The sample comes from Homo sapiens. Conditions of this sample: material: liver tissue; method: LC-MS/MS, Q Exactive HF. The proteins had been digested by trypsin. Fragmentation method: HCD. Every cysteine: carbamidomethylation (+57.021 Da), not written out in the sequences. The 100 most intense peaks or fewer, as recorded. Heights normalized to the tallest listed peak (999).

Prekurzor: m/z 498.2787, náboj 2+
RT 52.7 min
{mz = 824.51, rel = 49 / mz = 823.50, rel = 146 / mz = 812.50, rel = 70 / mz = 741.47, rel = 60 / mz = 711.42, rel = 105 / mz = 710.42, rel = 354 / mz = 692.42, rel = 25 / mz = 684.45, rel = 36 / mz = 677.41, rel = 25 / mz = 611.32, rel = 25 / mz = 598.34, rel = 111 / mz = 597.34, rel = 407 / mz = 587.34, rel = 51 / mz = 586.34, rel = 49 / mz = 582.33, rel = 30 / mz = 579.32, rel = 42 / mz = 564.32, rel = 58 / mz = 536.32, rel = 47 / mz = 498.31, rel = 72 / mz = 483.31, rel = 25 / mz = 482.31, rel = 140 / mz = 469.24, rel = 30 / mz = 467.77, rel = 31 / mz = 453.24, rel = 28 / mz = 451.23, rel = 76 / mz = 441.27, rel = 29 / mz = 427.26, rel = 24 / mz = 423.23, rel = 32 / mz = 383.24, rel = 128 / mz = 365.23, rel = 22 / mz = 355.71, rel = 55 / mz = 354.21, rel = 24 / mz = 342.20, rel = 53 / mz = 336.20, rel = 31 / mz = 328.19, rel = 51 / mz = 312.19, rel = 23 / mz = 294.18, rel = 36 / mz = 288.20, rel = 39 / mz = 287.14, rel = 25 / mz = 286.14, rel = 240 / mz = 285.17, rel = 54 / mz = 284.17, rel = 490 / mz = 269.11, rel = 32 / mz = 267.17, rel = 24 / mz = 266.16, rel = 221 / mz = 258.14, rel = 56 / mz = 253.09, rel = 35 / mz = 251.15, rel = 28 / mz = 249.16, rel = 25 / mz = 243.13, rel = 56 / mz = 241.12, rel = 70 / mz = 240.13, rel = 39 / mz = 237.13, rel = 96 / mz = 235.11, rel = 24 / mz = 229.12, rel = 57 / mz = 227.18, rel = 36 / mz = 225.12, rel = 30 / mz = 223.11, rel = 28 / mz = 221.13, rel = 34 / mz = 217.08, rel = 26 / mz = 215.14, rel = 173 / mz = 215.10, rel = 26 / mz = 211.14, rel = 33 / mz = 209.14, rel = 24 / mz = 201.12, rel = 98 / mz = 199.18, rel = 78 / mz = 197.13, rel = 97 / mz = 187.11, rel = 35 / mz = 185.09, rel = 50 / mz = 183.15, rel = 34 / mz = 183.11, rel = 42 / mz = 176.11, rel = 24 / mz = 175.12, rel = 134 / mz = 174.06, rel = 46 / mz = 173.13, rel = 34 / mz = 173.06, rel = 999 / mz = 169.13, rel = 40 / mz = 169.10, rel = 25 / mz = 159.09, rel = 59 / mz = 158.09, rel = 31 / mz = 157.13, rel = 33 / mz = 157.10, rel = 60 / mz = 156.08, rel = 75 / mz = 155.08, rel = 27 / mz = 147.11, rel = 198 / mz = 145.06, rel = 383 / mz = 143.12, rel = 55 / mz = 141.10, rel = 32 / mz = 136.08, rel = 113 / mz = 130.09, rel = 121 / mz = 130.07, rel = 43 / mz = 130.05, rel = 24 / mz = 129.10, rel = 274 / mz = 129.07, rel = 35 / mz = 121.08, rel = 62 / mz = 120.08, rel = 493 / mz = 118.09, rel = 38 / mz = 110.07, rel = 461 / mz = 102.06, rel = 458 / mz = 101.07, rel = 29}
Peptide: [+43.0058]-ELLDVVHK (confident, 99%)
Elemental formula: C44H74N12O14
Theoretical neutral mass: 994.5447 Da
Error: -1.9 ppm
Bond coverage: 7 of 7
Protein's organism: Homo sapiens
Ion assignments: 173.06 -> b(1), 284.17 -> y(2), 110.07 -> imm. H, 102.06 -> imm. E, 597.34 -> y(5), 145.06 -> a(1), 710.42 -> y(6), 129.10 -> y(1)-18, 286.14 -> b(2), 266.16 -> y(2)-18, 147.11 -> y(1), 823.50 -> y(7), 482.31 -> y(4), 383.24 -> y(3), 130.09 -> y(1)-17, 598.34 -> y(5) isotope, 711.42 -> y(6) isotope, 201.12 -> int. LD-28, 237.13 -> int. VH, 199.18 -> int. LL-28, 451.23 -> int. DVVH, 229.12 -> int. LD, 258.14 -> a(2), 355.71 -> y(6)^2+, 285.17 -> y(2) isotope, 342.20 -> int. LLD, 328.19 -> int. LDV, 824.51 -> y(7) isotope, 174.06 -> b(1) isotope, 579.32 -> y(5)-18, 227.18 -> int. LL, 187.11 -> int. DV-28, 336.20 -> int. VVH, 441.27 -> int. LLDV, 215.10 -> int. DV, 483.31 -> y(4) isotope, 287.14 -> b(2) isotope, 209.14 -> int. VH-28, 365.23 -> y(3)-18